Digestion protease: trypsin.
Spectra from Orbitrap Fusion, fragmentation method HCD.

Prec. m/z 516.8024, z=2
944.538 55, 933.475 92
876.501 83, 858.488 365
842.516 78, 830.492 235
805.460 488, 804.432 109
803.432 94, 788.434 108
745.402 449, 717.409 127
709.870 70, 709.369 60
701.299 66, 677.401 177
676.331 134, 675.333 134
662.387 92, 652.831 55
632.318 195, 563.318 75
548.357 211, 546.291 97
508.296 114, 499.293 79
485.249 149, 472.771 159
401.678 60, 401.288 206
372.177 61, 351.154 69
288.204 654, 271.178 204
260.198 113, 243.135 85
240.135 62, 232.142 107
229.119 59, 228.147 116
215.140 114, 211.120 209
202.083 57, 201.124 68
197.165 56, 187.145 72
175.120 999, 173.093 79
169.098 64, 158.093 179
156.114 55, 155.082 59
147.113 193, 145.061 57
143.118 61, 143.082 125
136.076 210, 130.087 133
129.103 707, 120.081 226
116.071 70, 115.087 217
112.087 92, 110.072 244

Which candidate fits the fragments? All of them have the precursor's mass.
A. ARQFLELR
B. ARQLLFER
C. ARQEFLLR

Answer: C
Per candidate, the matched b and y ions number 7 for A, 5 for B and 11 for C.

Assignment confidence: 99%
Peaks accounted for:
  112.087 imm R-NH3
  120.081 imm F
  158.093 y1-NH3
  175.120 y1
  211.120 b2-NH3
  228.147 b2
  271.178 y2-NH3
  288.204 y2
  401.288 y3
  472.771 y7-NH3++
  485.249 b4
  548.357 y4
  632.318 b5
  677.401 y5
  717.409 a6
  745.402 b6
  788.434 y6-NH3
  805.460 y6
  830.492 a7
  858.488 b7
  944.538 y7-NH3